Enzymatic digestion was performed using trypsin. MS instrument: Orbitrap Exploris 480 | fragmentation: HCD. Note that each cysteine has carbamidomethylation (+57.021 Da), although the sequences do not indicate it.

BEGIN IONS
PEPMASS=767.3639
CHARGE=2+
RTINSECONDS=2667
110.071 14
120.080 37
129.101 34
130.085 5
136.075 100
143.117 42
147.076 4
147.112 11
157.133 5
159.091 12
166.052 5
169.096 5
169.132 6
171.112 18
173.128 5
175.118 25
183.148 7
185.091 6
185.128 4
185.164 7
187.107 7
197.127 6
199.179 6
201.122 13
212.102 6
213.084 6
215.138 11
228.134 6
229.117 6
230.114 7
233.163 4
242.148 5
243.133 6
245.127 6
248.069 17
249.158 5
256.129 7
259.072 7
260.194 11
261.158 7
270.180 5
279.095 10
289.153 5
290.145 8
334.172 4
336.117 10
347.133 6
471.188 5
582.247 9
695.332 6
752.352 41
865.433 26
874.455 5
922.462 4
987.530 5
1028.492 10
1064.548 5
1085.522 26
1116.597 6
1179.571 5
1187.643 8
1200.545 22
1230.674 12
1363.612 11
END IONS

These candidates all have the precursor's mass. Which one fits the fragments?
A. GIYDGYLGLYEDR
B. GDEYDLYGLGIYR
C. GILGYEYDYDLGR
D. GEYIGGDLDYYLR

GIYDGYLGLYEDR, option A.

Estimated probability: 0.99
Ions assigned: {"imm. Y": 136.075, "a(2)": 143.117, "b(2)": 171.112, "y(1)": 175.118, "internal YD": 279.095, "y(2)": 290.145, "b(3)": 334.172, "internal YDG": 336.117, "y(4)": 582.247, "y(5)": 695.332, "y(6)": 752.352, "y(7)": 865.433, "y(8)": 1028.492, "y(9)": 1085.522, "y(10)": 1200.545, "y(11)": 1363.612}